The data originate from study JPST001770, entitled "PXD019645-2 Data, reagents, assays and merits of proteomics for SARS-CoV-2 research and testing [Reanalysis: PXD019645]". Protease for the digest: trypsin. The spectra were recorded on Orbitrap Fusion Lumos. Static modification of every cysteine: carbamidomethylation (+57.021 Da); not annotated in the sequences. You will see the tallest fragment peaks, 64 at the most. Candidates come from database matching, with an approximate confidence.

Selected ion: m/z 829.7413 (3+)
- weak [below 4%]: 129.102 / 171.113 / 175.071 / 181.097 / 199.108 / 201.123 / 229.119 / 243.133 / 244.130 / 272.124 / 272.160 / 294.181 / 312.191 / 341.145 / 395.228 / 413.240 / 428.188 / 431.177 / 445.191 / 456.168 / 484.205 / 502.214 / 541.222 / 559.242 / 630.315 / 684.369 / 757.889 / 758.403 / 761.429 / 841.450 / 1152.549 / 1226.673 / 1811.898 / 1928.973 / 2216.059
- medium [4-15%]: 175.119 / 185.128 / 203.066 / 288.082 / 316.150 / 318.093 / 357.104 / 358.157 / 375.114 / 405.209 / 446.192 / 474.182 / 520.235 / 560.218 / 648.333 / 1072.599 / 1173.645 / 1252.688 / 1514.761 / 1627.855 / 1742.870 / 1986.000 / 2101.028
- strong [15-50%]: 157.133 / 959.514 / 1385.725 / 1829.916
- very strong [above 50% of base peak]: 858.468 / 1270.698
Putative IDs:
#1 ALSDDGVSDLEDPTLTPLKDTER (0.99)
Mods: none | Chemical formula: C104H171N27O43 | Intensity explained: 89% | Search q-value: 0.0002 | Observed mass: 2486.202 Da | Order not shown by the fragments: A1-L2, P17-L18, T21-E22
Ion assignments: 157.133 a2; 171.113 internal PT-CO; 175.071 internal SD-CO; 175.119 y1; 181.097 internal PT-H2O; 185.128 b2; 199.108 internal PT; 201.123 internal LS; 203.066 internal SD; 229.119 internal DL; 243.133 internal LE; 244.130 internal KD; 272.124 internal DGV; 272.160 b3; 288.082 internal DDG; 294.181 internal PTL-H2O; 312.191 internal PTL; 316.150 internal LSD; 318.093 internal SDD; 375.114 internal SDDG; 405.209 y3; 413.240 internal PTLT; 431.177 internal LSDD; 445.191 internal SDLE; 484.205 b5-H2O; 502.214 b5; 520.235 y4; 541.222 b6-H2O; 630.315 y5-H2O; 648.333 y5; 757.889 y13²⁺; 858.468 y7; 959.514 y8; 1072.599 y9; 1173.645 y10; 1252.688 y11-H2O; 1270.698 y11; 1385.725 y12; 1514.761 y13; 1627.855 y14; 1742.870 y15; 1811.898 y16-H2O; 1829.916 y16; 1928.973 y17; 1986.000 y18; 2101.028 y19; 2216.059 y20